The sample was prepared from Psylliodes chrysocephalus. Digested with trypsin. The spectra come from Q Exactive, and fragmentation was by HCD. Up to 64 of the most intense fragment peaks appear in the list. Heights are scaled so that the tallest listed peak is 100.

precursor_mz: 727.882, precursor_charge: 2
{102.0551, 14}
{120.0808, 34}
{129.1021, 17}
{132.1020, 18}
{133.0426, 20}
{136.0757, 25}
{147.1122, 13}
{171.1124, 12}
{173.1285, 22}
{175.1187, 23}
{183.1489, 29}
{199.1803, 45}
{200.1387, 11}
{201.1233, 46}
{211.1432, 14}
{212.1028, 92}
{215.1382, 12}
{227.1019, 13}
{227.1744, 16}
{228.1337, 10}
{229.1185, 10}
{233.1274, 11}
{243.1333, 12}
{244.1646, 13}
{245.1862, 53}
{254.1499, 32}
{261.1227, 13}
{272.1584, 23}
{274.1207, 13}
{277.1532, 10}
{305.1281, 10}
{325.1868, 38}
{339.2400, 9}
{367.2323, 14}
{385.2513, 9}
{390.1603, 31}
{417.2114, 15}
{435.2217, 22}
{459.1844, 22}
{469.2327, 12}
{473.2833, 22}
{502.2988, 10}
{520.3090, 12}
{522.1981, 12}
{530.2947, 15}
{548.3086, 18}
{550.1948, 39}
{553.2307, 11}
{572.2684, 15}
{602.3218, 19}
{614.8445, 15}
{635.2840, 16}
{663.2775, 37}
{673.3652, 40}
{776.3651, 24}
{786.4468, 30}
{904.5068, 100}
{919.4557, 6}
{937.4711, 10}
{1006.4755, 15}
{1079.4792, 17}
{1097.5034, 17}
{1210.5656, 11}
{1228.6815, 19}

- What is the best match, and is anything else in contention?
  IGTIYPYEC[Carbamidomethyl]III
How sure: 0.99

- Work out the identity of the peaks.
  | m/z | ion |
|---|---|
| 132.10 | y1 |
| 245.19 | y2 |
| 171.11 | b2 |
| 272.16 | b3 |
| 385.25 | b4 |
| 548.31 | b5 |
| 937.47 | b8 |
| 1097.50 | b9 |
| 1210.57 | b10 |
| 227.17 | y2-H2O |
| 254.15 | b3-H2O |
| 367.23 | b4-H2O |
| 530.29 | b5-H2O |
| 919.46 | b8-H2O |
| 1079.48 | b9-H2O |
| 244.16 | a3 |
| 435.22 | int. GTIY |
| 550.19 | int. PYEC[Carbamidomethyl] |
| 553.23 | int. YPYE |
| 663.28 | int. PYEC[Carbamidomethyl]I |
| 776.37 | int. PYEC[Carbamidomethyl]II |
| 102.06 | immonium E |
| 133.04 | immonium C(cam) |
| 136.08 | immonium Y |